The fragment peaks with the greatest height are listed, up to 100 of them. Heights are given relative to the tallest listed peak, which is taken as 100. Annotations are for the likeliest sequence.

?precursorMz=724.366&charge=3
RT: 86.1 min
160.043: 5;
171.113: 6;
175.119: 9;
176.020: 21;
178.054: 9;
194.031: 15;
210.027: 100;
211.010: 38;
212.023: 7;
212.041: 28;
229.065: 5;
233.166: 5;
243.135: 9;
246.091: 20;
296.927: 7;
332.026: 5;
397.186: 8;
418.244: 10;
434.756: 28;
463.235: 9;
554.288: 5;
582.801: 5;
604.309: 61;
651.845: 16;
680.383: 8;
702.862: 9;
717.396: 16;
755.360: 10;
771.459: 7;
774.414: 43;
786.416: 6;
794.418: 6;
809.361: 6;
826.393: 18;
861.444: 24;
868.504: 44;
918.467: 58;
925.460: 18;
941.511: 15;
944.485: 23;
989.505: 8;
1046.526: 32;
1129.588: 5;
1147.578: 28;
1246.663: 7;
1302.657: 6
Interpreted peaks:
  171.113 internal AV
  175.119 y1
  229.065 b2-NH3
  246.091 b2
  397.186 internal PNGQ
  418.244 y4
  604.309 y6
  717.396 y7
  755.360 b7
  774.414 y8
  809.361 b8-NH3
  826.393 b8
  861.444 y9
  918.467 y10
  925.460 b9
  989.505 y11
  1046.526 y12
  1147.578 y13
Interpretation: MNPNGQIAVVTGAGSGLGEATAR
Conf.: near certain
Molecular formula: C89H151N29O32S | Calculated mass: 2170.0801 Da | Bond coverage: 14 of 22 | Observed mass: 2170.076 Da | Stretches of unproven order: M1-N2, P3-I7, G18-E19, A20-A22

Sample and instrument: Proteolysis was carried out with trypsin. Analysis was carried out on Q Exactive.